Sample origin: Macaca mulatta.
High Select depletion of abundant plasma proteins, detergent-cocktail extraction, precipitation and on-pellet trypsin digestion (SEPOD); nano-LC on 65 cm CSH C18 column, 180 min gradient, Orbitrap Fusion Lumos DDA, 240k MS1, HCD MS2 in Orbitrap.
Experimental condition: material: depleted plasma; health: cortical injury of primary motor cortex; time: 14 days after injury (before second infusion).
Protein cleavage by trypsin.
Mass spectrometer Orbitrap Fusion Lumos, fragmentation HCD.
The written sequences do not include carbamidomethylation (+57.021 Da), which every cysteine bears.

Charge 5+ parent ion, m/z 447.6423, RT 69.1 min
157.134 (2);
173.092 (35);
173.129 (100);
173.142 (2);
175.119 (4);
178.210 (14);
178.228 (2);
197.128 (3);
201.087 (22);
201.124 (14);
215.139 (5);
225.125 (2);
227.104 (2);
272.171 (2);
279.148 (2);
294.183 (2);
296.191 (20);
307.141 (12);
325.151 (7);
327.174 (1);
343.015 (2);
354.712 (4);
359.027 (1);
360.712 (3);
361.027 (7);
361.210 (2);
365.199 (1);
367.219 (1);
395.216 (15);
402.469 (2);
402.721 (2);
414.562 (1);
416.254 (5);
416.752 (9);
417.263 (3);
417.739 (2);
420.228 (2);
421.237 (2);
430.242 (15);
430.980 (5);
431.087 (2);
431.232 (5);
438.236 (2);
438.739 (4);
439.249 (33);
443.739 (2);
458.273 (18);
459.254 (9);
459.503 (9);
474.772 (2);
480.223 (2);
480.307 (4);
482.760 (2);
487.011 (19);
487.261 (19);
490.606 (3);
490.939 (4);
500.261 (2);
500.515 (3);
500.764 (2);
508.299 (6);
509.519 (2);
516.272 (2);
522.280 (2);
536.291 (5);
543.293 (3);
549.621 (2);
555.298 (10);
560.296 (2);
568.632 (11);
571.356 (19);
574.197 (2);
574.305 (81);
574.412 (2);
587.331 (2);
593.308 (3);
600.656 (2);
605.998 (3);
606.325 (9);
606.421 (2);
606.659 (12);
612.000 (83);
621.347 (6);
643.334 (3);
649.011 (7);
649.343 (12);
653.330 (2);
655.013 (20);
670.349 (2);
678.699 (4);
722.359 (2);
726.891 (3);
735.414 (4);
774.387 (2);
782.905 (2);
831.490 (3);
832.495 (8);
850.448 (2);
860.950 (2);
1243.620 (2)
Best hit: SLAELGGHLDRHVEEFRLR
Reliability: almost certain
Other possibilities: nothing close
Elemental formula: C97H156N32O29
Calculated monoisotopic mass: 2233.1716 Da
Intensity explained: 51%
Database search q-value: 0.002
Observed mass: 2233.175 Da
Order not fixed by the main ion series: S1-L2, L9-D10, V13-E14, F16-L18
Labelled peaks: {"173.092": "AE-CO internal", "173.129": "a_2", "175.119": "y_1", "201.087": "AE internal", "201.124": "b_2", "296.191": "y_4(2+)", "360.712": "y_5(2+)", "414.562": "y_9(3+)", "417.263": "FRL internal", "474.772": "y_7(2+)", "490.606": "y_11(3+)", "490.939": "y_11(3+) isotope", "522.280": "HLDR internal", "536.291": "y_12(3+)", "543.293": "y_8(2+)", "555.298": "y_13(3+)", "574.305": "y_14(3+)", "612.000": "y_15(3+)", "621.347": "y_9(2+)", "655.013": "y_16(3+)", "670.349": "y_10-NH3(2+)", "678.699": "y_17(3+)", "726.891": "y_11-NH3(2+)", "860.950": "y_14(2+)"}